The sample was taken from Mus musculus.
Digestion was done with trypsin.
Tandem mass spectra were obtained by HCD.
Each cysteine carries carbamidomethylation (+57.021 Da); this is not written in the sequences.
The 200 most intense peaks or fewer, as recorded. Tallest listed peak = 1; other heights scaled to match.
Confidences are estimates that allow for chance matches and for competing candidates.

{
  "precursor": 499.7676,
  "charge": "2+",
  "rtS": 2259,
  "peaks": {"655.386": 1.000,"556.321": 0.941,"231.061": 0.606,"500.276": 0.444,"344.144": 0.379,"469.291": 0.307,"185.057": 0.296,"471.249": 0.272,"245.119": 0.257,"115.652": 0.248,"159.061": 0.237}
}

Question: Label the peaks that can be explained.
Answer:
mz,ion
469.291,y4
556.321,y5
655.386,y6
231.061,b2
344.144,b3

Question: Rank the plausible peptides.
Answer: DDIVSGHKK (very strong)